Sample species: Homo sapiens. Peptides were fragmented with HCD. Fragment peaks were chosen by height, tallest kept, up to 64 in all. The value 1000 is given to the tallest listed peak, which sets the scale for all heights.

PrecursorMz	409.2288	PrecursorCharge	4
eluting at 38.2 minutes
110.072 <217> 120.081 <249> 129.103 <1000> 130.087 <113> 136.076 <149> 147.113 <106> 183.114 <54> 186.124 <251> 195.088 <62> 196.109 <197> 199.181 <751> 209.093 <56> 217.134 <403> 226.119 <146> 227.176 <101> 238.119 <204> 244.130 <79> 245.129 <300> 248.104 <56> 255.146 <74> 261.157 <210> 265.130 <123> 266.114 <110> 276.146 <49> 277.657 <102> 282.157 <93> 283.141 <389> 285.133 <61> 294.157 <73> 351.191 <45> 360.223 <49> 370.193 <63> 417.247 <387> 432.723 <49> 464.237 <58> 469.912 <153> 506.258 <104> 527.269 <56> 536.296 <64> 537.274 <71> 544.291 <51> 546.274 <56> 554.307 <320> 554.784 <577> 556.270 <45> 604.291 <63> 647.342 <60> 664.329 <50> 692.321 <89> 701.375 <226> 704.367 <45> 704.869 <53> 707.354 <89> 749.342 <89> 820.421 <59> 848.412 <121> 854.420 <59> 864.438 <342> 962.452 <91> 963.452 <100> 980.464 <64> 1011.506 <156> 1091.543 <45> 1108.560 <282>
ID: LINGKPFYFHGVNK (near certain, 99%)
Modified residues: none
Precursor mass error: +5.2 ppm
Explained intensity: 74%
Bond coverage: 11 of 13
Taxon: Homo sapiens
Stretches of unproven order: G4-K5
Fragment matches:
110.072 <217>[Imm-H] 120.081 <249>[Imm-F] 129.103 <1000>[y1-H2O] 130.087 <113>[y1-NH3] 136.076 <149>[Imm-Y] 147.113 <106>[y1] 183.114 <54>[?] 186.124 <251>[int(GK)] 195.088 <62>[int(HG)] 196.109 <197>[?] 199.181 <751>[a2] 209.093 <56>[?] 217.134 <403>[int(PF-CO)] 226.119 <146>[?] 227.176 <101>[b2] 238.119 <204>[?] 244.130 <79>[y2-NH3] 245.129 <300>[int(PF)] 248.104 <56>[?] 255.146 <74>[?] 261.157 <210>[y2] 265.130 <123>[?] 266.114 <110>[?] 276.146 <49>[?] 277.657 <102>[y5^2+] 282.157 <93>[?] 283.141 <389>[?] 285.133 <61>[?] 294.157 <73>[int(HGV)] 351.191 <45>[y6^2+] 360.223 <49>[y3] 370.193 <63>[y9^3+] 417.247 <387>[y4] 432.723 <49>[y7^2+] 464.237 <58>[?] 469.912 <153>[y12^3+] 506.258 <104>[y8^2+] 527.269 <56>[?] 536.296 <64>[?] 537.274 <71>[y5-NH3] 544.291 <51>[?] 546.274 <56>[y9-NH3^2+] 554.307 <320>[y5] 554.784 <577>[y9^2+] 556.270 <45>[?] 604.291 <63>[?] 647.342 <60>[y11^2+] 664.329 <50>[?] 692.321 <89>[int(PFYFH)] 701.375 <226>[y6] 704.367 <45>[y12^2+] 704.869 <53>[y12^2+ iso1] 707.354 <89>[?] 749.342 <89>[int(PFYFHG)] 820.421 <59>[?] 848.412 <121>[?] 854.420 <59>[?] 864.438 <342>[y7] 962.452 <91>[?] 963.452 <100>[?] 980.464 <64>[?] 1011.506 <156>[y8] 1091.543 <45>[y9-NH3] 1108.560 <282>[y9]